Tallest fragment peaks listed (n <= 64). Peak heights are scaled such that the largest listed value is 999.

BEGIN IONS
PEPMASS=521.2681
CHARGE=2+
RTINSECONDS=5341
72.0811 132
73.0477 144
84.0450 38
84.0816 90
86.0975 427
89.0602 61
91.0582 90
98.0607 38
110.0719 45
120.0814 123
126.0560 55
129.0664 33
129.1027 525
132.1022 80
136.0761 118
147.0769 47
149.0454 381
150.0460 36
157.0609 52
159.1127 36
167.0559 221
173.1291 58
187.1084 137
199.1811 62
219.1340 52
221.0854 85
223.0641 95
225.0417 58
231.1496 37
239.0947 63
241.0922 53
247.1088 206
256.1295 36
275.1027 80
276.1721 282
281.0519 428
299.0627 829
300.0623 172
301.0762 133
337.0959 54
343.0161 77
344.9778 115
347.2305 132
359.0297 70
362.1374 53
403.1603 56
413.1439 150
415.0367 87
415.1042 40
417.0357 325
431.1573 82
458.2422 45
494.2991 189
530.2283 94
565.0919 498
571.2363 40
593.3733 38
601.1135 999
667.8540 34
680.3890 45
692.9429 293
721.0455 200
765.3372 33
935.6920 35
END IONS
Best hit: (-17.03)-QYSSVFKSL [99%]
Mods: cyclisation to pyroglutamate on the N-terminus
Molecular formula: C49H72N10O15
Monoisotopic mass: 1040.5179 Da
Mass error: +3.6 ppm
Matched intensity: 21%
Bond coverage: 7 of 8
From protein: HEAT repeat-containing protein 5A (HEATR5A, Q86XA9)
Protein positions: 1984-1992
Measured neutral mass: 1040.522 Da
Order not fixed by the main ion series: Q1-Y2
Annotation: imm(V) at 72.0811, a1 at 84.0450, imm(K-NH3) at 84.0816, imm(L/I) at 86.0975, imm(F) at 120.0814, y1 at 132.1022, imm(Y) at 136.0761, y2 at 219.1340, a2 at 247.1088, b2 at 275.1027, y3 at 347.2305, b3 at 362.1374, b4-H2O at 431.1573, y4 at 494.2991, b5-H2O at 530.2283, y5 at 593.3733, y6 at 680.3890

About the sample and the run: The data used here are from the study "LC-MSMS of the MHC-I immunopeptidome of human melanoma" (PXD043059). Species: Homo sapiens. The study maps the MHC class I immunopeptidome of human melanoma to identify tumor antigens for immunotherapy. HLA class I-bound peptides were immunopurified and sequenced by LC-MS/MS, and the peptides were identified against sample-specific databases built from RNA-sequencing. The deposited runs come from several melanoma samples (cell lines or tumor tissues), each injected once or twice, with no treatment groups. Conditions of this sample: extract: MHC class I immunoprecipitated peptides. Enzyme: none (no digestion step). The instrument was orbitrap.